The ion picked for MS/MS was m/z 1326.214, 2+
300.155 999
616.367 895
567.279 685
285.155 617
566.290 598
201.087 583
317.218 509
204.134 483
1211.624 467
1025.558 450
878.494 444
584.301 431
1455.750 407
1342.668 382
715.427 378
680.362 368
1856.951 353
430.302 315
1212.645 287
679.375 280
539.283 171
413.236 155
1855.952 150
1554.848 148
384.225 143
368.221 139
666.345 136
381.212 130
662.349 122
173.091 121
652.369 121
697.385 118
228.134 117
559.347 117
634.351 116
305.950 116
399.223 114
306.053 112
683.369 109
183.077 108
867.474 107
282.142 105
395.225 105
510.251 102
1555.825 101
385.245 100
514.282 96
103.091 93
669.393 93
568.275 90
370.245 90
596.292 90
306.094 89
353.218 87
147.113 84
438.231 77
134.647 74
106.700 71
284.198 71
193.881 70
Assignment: EAVLNGLVATEVLMWFYVGEIIGK
Reliability: high
Close rivals: -
Modified residues: none
Theoretical neutral mass: 2650.4080 Da
Share of listed intensity explained: 79%
From protein: ATP synthase F(0) complex subunit g, mitochondrial (ATP5MG, O75964)
Taxon: Homo sapiens
Neutral mass: 2650.413 Da
Fragment assignments: 300.155 (b3) | 616.367 (y6) | 567.279 (b6-17) | 285.155 (int. LNG) | 566.290 (b6-18) | 201.087 (b2) | 317.218 (y3) | 204.134 (y2) | 1211.624 (y10) | 1025.558 (y9) | 878.494 (y8) | 584.301 (b6) | 1455.750 (y12) | 1342.668 (y11) | 715.427 (y7) | 680.362 (b7-17) | 430.302 (y4) | 679.375 (b7-18) | 413.236 (b4) | 1855.952 (y16) | 1554.848 (y13) | 384.225 (int. VLNG) | 173.091 (a2) | 697.385 (b7) | 228.134 (int. LN) | 559.347 (y5) | 399.223 (int. VGEI) | 183.077 (b2-18) | 282.142 (b3-18) | 395.225 (b4-18) | 510.251 (b5-17) | 385.245 (a4) | 669.393 (a7) | 147.113 (y1) | 284.198 (int. AVL)

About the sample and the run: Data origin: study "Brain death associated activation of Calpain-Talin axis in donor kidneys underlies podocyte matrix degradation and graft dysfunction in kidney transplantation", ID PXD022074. Species of origin: Homo sapiens. enzyme=trypsin. Spectra from Q Exactive HF.